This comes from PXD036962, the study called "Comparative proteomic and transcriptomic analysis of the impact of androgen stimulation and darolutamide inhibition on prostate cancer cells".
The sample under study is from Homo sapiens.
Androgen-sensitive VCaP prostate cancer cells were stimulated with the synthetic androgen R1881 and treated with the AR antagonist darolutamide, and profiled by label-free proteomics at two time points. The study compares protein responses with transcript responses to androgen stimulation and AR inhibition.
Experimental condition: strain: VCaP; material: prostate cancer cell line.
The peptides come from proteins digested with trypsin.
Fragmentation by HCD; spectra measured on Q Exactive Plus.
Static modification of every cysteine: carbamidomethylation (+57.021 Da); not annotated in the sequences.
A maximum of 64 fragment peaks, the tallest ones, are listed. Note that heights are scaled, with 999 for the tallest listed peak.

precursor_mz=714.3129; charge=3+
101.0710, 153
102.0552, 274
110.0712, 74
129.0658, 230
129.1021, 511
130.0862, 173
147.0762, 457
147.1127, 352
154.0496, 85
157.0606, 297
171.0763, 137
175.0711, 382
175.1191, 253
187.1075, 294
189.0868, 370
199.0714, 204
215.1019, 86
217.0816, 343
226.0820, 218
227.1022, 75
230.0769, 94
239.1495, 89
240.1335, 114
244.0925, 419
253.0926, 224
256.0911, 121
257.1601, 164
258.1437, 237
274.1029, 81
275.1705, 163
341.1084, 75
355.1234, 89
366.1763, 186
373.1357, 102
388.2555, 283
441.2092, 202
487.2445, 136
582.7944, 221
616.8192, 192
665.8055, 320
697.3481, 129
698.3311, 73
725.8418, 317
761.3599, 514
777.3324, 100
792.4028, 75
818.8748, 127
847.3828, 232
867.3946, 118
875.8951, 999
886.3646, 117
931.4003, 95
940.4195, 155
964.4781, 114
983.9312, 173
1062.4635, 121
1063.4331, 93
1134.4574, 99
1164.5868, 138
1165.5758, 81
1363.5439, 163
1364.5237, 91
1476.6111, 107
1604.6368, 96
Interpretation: SSSEGGDAGNDTRN(deam)TTSDLQK 95%
Chemical formula: C81H133N27O41 | Calculated mass: 2139.9152 Da | Precursor error: +0.8 ppm | Matched intensity: 66% | Backbone bonds with an ion: 12 of 20 | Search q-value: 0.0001 | Protein match: Hepatoma-derived growth factor-related protein 3 (HDGFL3, Q9Y3E1) | Residues: 178-198 | Organism: Homo sapiens | Observed mass: 2139.917 Da | Order not fixed by the main ion series: G9-D11, T12-N14, T15-D18
Fragment assignments:
| m/z | ion |
|---|---|
| 101.0710 | imm. Q |
| 102.0552 | imm. E |
| 129.0658 | int(AG) |
| 129.1021 | y1-H2O |
| 130.0862 | y1-NH3 |
| 147.0762 | a2 |
| 147.1127 | y1 |
| 157.0606 | b2-H2O |
| 171.0763 | int(TS-H2O) |
| 175.0711 | b2 |
| 189.0868 | int(TS) |
| 199.0714 | int(SE-H2O) |
| 217.0816 | int(SE) |
| 230.0769 | int(ND) |
| 244.0925 | b3-H2O |
| 256.0911 | int(SEG-H2O) |
| 257.1601 | y2-H2O |
| 258.1437 | y2-NH3 |
| 274.1029 | int(SEG) |
| 275.1705 | y2 |
| 373.1357 | b4-H2O |
| 388.2555 | y3 |
| 582.7944 | y10^2+ |
| 725.8418 | y13^2+ |
| 761.3599 | y14^2+ |
| 792.4028 | y7 |
| 818.8748 | y15^2+ |
| 847.3828 | y16^2+ |
| 875.8951 | y17^2+ |
| 940.4195 | y18^2+ |
| 983.9312 | y19^2+ |
| 1164.5868 | y10 |